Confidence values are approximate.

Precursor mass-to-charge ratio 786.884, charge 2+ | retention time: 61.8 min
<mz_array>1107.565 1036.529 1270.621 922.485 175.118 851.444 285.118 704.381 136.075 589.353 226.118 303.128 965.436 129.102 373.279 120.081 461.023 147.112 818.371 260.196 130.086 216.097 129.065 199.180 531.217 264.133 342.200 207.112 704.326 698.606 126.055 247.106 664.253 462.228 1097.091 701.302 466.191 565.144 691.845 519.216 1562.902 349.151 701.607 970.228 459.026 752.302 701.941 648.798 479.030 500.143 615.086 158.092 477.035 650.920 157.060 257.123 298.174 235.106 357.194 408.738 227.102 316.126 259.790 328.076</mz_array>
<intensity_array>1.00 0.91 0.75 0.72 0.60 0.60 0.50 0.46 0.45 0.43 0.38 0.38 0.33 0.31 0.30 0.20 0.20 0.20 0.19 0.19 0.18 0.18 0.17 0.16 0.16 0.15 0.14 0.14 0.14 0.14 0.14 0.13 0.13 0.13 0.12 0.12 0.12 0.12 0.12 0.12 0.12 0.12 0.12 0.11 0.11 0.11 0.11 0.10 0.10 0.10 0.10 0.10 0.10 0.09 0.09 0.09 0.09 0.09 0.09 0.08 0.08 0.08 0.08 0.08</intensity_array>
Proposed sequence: SSQYANAFDSEIIK, probability 99%
Calculated mass: 1571.7468 Da
Explained intensity: 60%
Protein: Nucleus export protein BRL1 (BRL1, P38770)
Residues: 209-222
Neutral mass: 1571.753 Da
Fragment matches: 120.08 imm F, 129.10 y1-H2O, 130.09 y1-NH3, 136.08 imm Y, 147.11 y1, 157.06 b2-H2O, 207.11 internal YA-CO, 216.10 internal SQ, 235.11 internal YA, 257.12 internal ANA, 260.20 y2, 285.12 b3-H2O, 303.13 b3, 349.15 internal YAN, 373.28 y3, 466.19 b4, 519.22 b5-H2O, 589.35 y5, 704.38 y6, 851.44 y7, 922.49 y8, 1036.53 y9, 1107.57 y10, 1270.62 y11

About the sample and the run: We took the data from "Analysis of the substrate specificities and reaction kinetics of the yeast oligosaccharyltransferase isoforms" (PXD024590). The sample is from Saccharomyces cerevisiae. Conditions of this sample: strain: BY4742 derivative; material: purified oligosaccharyltransferase complex; genotype: OST3 complex only (ost6 deletion, OST3 overexpression, OST4-1D4 tag); extract: tryptic peptides, EndoH deglycosylated. Digestion: trypsin. Acquisition: HCD on Q Exactive.